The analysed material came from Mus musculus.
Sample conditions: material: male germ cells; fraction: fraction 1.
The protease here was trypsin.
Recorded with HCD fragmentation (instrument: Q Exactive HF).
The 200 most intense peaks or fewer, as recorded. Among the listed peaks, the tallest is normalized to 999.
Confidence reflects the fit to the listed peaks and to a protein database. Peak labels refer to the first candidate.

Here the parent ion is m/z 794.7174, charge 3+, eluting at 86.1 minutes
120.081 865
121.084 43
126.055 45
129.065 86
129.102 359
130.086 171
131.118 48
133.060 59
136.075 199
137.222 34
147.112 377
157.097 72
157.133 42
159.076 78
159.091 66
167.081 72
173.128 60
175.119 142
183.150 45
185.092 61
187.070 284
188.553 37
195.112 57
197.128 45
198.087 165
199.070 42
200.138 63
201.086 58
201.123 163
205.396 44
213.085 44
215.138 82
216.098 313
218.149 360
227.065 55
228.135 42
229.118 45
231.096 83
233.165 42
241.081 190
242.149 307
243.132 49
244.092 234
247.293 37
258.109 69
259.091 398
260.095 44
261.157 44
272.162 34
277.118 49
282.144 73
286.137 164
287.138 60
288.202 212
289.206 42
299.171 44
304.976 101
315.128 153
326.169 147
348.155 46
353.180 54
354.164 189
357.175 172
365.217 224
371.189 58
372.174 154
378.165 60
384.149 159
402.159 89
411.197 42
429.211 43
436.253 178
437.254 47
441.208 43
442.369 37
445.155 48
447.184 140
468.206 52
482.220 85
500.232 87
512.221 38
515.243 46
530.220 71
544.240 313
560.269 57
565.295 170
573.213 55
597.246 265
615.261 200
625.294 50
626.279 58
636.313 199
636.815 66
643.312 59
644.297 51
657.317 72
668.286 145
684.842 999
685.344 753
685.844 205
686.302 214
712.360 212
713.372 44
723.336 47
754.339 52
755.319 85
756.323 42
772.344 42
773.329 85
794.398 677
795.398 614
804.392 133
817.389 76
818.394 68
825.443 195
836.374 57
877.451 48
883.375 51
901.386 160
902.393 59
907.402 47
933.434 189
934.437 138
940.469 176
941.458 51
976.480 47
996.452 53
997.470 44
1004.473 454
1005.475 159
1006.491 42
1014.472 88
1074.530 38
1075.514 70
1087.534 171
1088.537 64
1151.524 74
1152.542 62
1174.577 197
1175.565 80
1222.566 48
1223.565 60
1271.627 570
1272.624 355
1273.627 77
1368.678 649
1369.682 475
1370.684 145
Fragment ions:
* 147.11 = y1 +K
* 218.15 = y2 +A
* 365.22 = y3 +F
* 436.25 = y4 +A
* 565.30 = y5 +E
* 712.36 = y6 +F
* 825.44 = y7 +L
* 940.47 = y8 +D
* 1087.53 = y9 +F
* 1174.58 = y10 +S
* 1271.63 = y11 +P
* 636.31 = y11(2+)
* 1368.68 = y12 +P
* 684.84 = y12(2+)
* 259.09 = b2 +EE
* 372.17 = b3 +I
* 500.23 = b4 +Q
* 615.26 = b5 +D
* 686.30 = b6 +A
* 773.33 = b7 +S
* 901.39 = b8 +Q
* 1014.47 = b9 +L
* 129.10 = y1-18
* 130.09 = y1-17
* 200.14 = y2-18
* 201.12 = y2-17
* 997.47 = y18-17(2+)
* 241.08 = b2-18
* 354.16 = b3-18
* 482.22 = b4-18
* 597.25 = b5-18
* 668.29 = b6-18
* 755.32 = b7-18
* 883.38 = b8-18
* 996.45 = b9-18
* 231.10 = a2
* 157.10 = int PS-28
* 159.08 = int AS
* 167.08 = int PS-18
* 185.09 = int PS
* 187.07 = int DA
* 195.11 = int PP
* 198.09 = int SQ-18
* 201.09 = int EA
* 215.14 = int EI-28
* 216.10 = int SQ
* 229.12 = int DL
* 233.17 = int LF-28
* 242.15 = int IQ
* 243.13 = int EI
* 244.09 = int QD
* 261.16 = int LF
* 277.12 = int FE
* 282.14 = int PPS
* 315.13 = int QDA
* 348.16 = int FEA
* 353.18 = int EIQ-18
* 357.18 = int IQD
* 371.19 = int EIQ
* 402.16 = int QDAS
* 429.21 = int PPSF
* 447.18 = int PSFD
* 544.24 = int PPSFD
* 560.27 = int PSFDL
* 657.32 = int PPSFDL
* 120.08 = Imm-F
* 121.08 = Imm-F isotope
* 260.10 = b2 isotope
* 437.25 = y4 isotope
* 636.82 = y11(2+) isotope
* 685.34 = y12(2+) isotope
* 685.84 = y12(2+) 2nd isotope
* 756.32 = b7-18 isotope
* 902.39 = b8 isotope
* 1088.54 = y9 isotope
* 1272.62 = y11 isotope
* 1273.63 = y11 2nd isotope
* 1369.68 = y12 isotope
* 1370.68 = y12 2nd isotope
Candidate: EEIQDASQLPPSFDLFEAFAK
How sure: near certain
Other candidates: none
PTMs: none; Chemical formula: C109H160N24O36; Calculated monoisotopic mass: 2381.1427 Da; Precursor error: -5.2 ppm; Explained intensity: 70%; Bonds covered: 19 of 20; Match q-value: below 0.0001; Measured neutral mass: 2381.130 Da; Residues the ladder does not order: none